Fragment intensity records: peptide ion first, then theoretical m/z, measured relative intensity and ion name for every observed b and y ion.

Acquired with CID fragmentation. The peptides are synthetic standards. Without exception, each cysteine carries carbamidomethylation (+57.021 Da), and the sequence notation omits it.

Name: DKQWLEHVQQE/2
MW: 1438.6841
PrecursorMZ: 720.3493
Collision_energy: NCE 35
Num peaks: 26
244.129 10 b2
276.119 17 y2
336.179 1 b5²⁺
372.188 16 b3
385.177 1 y6²⁺
404.178 14 y3
469.230 4 b7²⁺
503.246 11 y4
518.764 9 b8²⁺
534.759 2 y8²⁺
558.267 24 b4
582.793 18 b9²⁺
598.788 6 y9²⁺
640.305 84 y5
646.823 100 b10²⁺
662.836 75 y10²⁺
671.351 44 b5
769.348 53 y6
800.394 43 b6
882.432 46 y7
937.453 39 b7
1036.521 87 b8
1068.511 53 y8
1164.580 86 b9
1196.569 20 y9
1292.638 3 b10

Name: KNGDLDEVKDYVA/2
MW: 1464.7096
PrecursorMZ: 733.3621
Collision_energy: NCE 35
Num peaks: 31
243.145 2 b2
300.167 1 b3
322.156 1 b6²⁺
352.187 4 y3
412.213 1 y7²⁺
415.194 10 b4
436.211 1 b8²⁺
467.214 1 y4
500.259 4 b9²⁺
526.269 1 y9²⁺
528.278 8 b5
557.772 14 b10²⁺
595.309 15 y5
612.293 1 y11²⁺
639.304 45 b11²⁺
643.305 23 b6
669.315 3 y12²⁺
688.838 100 b12²⁺
694.377 9 y6
772.347 18 b7
823.420 10 y7
871.416 68 b8
938.447 7 y8
999.511 24 b9
1051.531 12 y9
1114.537 16 b10
1166.558 1 y10
1223.579 6 y11
1277.601 6 b11
1337.622 16 y12
1376.669 1 b12

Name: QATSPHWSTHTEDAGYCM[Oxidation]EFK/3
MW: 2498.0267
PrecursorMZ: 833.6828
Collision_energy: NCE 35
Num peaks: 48
294.181 9 y2
301.151 2 b3
365.649 2 y5²⁺
388.183 8 b4
404.690 2 b7²⁺
423.224 6 y3
447.180 4 y6²⁺
448.206 3 b8²⁺
485.235 5 b5
511.210 7 y8²⁺
568.723 2 y9²⁺
570.259 14 y4
617.784 9 b11²⁺
622.294 7 b6
633.244 13 y10²⁺
682.305 28 b12²⁺
683.768 25 y11²⁺
730.290 67 y5
739.818 22 b13²⁺
775.337 37 b14²⁺
802.821 31 y13²⁺
803.848 27 b15²⁺
846.337 46 y14²⁺
885.379 10 b16²⁺
893.353 20 y6
895.406 3 b8
939.377 28 y15²⁺
950.375 94 y7
965.395 6 b17²⁺
996.453 4 b9
1007.907 19 y16²⁺
1021.412 87 y8
1038.912 7 b18²⁺
1056.433 100 y17²⁺
1099.949 20 y18²⁺
1103.434 10 b19²⁺
1133.512 5 b10
1136.439 87 y9
1150.473 88 y19²⁺
1176.968 13 b20²⁺
1185.991 7 y20²⁺
1234.560 3 b11
1265.481 25 y10
1363.603 1 b12
1366.529 23 y11
1478.630 1 b13
1503.588 3 y12
1691.668 1 y14

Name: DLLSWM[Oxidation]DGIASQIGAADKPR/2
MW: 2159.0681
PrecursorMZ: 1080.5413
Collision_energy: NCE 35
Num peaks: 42
342.202 1 b3
400.267 28 y3
429.234 2 b4
515.294 6 y4
557.304 1 y11²⁺
586.331 11 y5
615.314 3 b5
642.357 8 y13²⁺
657.368 7 y6
699.870 3 y14²⁺
714.389 43 y7
762.349 4 b6
773.388 4 y15²⁺
827.473 26 y8
866.428 13 y16²⁺
877.376 10 b7
909.944 27 y17²⁺
934.398 14 b8
944.959 6 b18²⁺
955.532 15 y9
966.486 14 y18²⁺
993.485 1 b19²⁺
1023.028 39 y19²⁺
1042.564 45 y10
1113.601 63 y11
1118.519 6 b10
1205.551 4 b11
1226.685 6 y12
1283.707 100 y13
1333.609 4 b12
1398.734 22 y14
1446.693 7 b13
1503.715 1 b14
1545.769 10 y15
1574.752 2 b15
1645.789 3 b16
1731.848 2 y16
1760.816 5 b17
1818.880 3 y17
1888.911 1 b18
1931.964 1 y18
1985.964 2 b19

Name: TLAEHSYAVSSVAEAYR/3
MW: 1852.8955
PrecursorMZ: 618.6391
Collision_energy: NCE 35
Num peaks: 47
175.119 1 y1
205.113 1 y3²⁺
215.139 1 b2
269.635 1 y4²⁺
276.642 1 b5²⁺
286.176 1 b3
305.153 1 y5²⁺
320.158 1 b6²⁺
338.182 11 y2
354.687 2 y6²⁺
398.203 1 y7²⁺
401.690 1 b7²⁺
409.219 8 y3
415.219 1 b4
437.209 2 b8²⁺
441.719 6 y8²⁺
486.743 13 b9²⁺
491.254 2 y9²⁺
530.259 8 b10²⁺
538.262 29 y4
552.278 1 b5
573.775 11 b11²⁺
608.304 3 y11²⁺
609.299 100 y5
623.309 2 b12²⁺
639.310 1 b6
651.820 1 y12²⁺
658.828 22 b13²⁺
708.367 10 y6
720.349 1 y13²⁺
723.349 12 b14²⁺
758.868 21 b15²⁺
784.871 1 y14²⁺
795.400 7 y7
802.373 2 b7
820.389 5 y15²⁺
840.399 6 b16²⁺
873.410 4 b8
876.931 1 y16²⁺
882.432 10 y8
972.479 8 b9
981.500 1 y9
1052.537 1 y10
1059.510 2 b10
1146.543 2 b11
1245.611 1 b12
1316.648 1 b13

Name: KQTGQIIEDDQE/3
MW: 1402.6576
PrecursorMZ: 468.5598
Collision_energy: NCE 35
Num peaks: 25
129.084 1 b2²⁺
148.060 9 y1
208.119 1 b4²⁺
257.161 1 b2
272.148 1 b5²⁺
276.119 1 y2
328.690 1 b6²⁺
385.232 5 b7²⁺
391.146 1 y3
415.230 1 b4
506.173 1 y4
543.289 1 b5
564.780 17 b10²⁺
628.810 100 b11²⁺
635.216 1 y5
656.373 1 b6
748.300 1 y6
769.457 1 b7
861.384 1 y7
898.499 1 b8
989.442 1 y8
1013.526 1 b9
1046.464 1 y9
1128.553 1 b10
1147.511 1 y10

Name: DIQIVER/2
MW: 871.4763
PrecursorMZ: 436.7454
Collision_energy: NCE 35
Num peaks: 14
175.119 8 y1
229.118 42 b2
258.661 1 y4²⁺
304.162 20 y2
322.690 55 y5²⁺
357.177 43 b3
379.232 3 y6²⁺
403.230 48 y3
470.261 26 b4
516.314 68 y4
569.329 13 b5
644.373 100 y5
698.372 6 b6
757.457 1 y6

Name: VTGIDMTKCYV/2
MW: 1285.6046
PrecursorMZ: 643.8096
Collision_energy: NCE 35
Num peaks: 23
201.123 8 b2
258.145 3 b3
281.150 13 y2
371.229 18 b4
401.185 6 y6²⁺
441.180 32 y3
486.256 14 b5
515.241 43 y8²⁺
543.752 12 y9²⁺
569.275 27 y4
585.270 93 b10²⁺
594.275 100 y10²⁺
617.296 21 b6
670.323 11 y5
718.344 7 b7
801.363 16 y6
846.439 16 b8
916.390 51 y7
1006.470 31 b9
1029.474 2 y8
1086.496 24 y9
1169.533 11 b10
1187.543 4 y10

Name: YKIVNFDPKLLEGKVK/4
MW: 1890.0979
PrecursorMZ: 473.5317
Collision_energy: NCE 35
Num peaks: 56
144.437 1 y4³⁺
146.586 1 b2²⁺
147.113 5 y1
187.452 2 y5³⁺
203.128 1 b3²⁺
216.152 16 y4²⁺
225.146 1 y6³⁺
246.181 5 y2
292.166 10 b2
305.539 4 y8³⁺
337.216 3 y6²⁺
337.890 100 y9³⁺
369.206 9 b9³⁺
374.276 9 y3
376.233 6 y10³⁺
383.218 7 b6²⁺
393.758 7 y7²⁺
405.250 9 b3
406.901 7 b10³⁺
425.255 13 y11³⁺
431.298 17 y4
440.732 16 b7²⁺
457.805 34 y8²⁺
463.270 8 y12³⁺
487.610 6 b12³⁺
489.258 5 b8²⁺
496.292 7 y13³⁺
504.318 18 b4
506.332 86 y9²⁺
506.617 86 b13³⁺
533.987 13 y14³⁺
549.315 11 b14³⁺
553.306 13 b9²⁺
560.340 23 y5
563.845 26 y10²⁺
576.685 20 y15³⁺
609.848 39 b10²⁺
618.361 16 b5
637.379 22 y11²⁺
666.390 8 b11²⁺
673.424 6 y6
694.401 34 y12²⁺
730.911 8 b12²⁺
743.935 5 y13²⁺
759.422 5 b13²⁺
765.429 4 b6
786.508 3 y7
800.477 5 y14²⁺
823.469 1 b14²⁺
864.525 1 y15²⁺
880.456 23 b7
914.603 1 y8
977.509 1 b8
1011.656 1 y9
1105.604 1 b9
1218.688 1 b10

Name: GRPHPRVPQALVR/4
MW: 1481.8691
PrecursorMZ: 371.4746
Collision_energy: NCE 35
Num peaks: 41
150.085 1 b4³⁺
156.095 1 b3²⁺
175.119 6 y1
182.436 1 b5³⁺
194.139 4 y3²⁺
214.130 2 b2
224.624 31 b4²⁺
229.658 2 y4²⁺
234.470 3 b6³⁺
267.493 5 b7³⁺
273.151 1 b5²⁺
274.187 32 y2
299.844 3 b8³⁺
311.183 1 b3
313.535 1 y8³⁺
342.214 1 y6²⁺
342.530 100 b9³⁺
345.886 62 y9³⁺
351.201 7 b6²⁺
366.209 1 b10³⁺
387.271 35 y3
391.572 1 y10³⁺
391.748 1 y7²⁺
400.736 5 b7²⁺
423.923 2 y11³⁺
448.242 42 b4
449.262 15 b8²⁺
458.309 51 y4
469.798 4 y8²⁺
475.957 1 y12³⁺
513.291 26 b9²⁺
518.325 48 y9²⁺
545.294 1 b5
548.810 39 b10²⁺
586.367 1 y5
605.352 3 b11²⁺
635.381 1 y11²⁺
683.420 1 y6
701.395 1 b6
713.431 1 y12²⁺
782.488 1 y7

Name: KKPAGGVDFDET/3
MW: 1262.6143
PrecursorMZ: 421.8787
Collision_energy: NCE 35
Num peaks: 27
120.066 1 y1
129.102 1 b2²⁺
213.147 6 b4²⁺
241.658 1 b5²⁺
249.108 1 y2
257.197 1 b2
270.169 1 b6²⁺
319.703 13 b7²⁺
354.250 2 b3
364.135 1 y3
377.216 8 b8²⁺
425.287 1 b4
450.751 5 b9²⁺
482.309 1 b5
508.264 17 b10²⁺
511.203 1 y4
539.330 2 b6
568.267 1 y11²⁺
572.785 100 b11²⁺
626.230 1 y5
638.398 1 b7
725.299 1 y6
753.425 1 b8
782.320 1 y7
839.342 1 y8
900.494 1 b9
1015.521 1 b10

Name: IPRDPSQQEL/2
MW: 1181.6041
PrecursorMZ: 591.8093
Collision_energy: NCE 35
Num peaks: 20
211.144 1 b2
261.145 4 y2
367.245 9 b3
389.203 8 y3
397.711 3 b7²⁺
461.741 12 b8²⁺
482.272 25 b4
517.262 36 y4
526.262 100 b9²⁺
535.267 55 y9²⁺
579.325 1 b5
604.294 1 y5
666.357 6 b6
701.346 19 y6
794.416 32 b7
816.373 8 y7
922.474 31 b8
972.474 5 y8
1051.517 5 b9
1069.527 4 y9

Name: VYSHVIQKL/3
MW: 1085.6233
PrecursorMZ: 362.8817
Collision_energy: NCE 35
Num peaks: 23
132.102 3 y1
244.119 1 b4²⁺
251.173 9 y4²⁺
260.197 2 y2
263.139 10 b2
293.653 2 b5²⁺
300.708 11 y5²⁺
350.171 1 b3
350.195 1 b6²⁺
369.237 5 y6²⁺
388.255 3 y3
412.753 100 y7²⁺
414.224 2 b7²⁺
478.272 5 b8²⁺
487.230 18 b4
494.285 77 y8²⁺
501.340 4 y4
586.298 1 b5
600.408 3 y5
699.382 1 b6
737.467 1 y6
824.499 1 y7
827.441 2 b7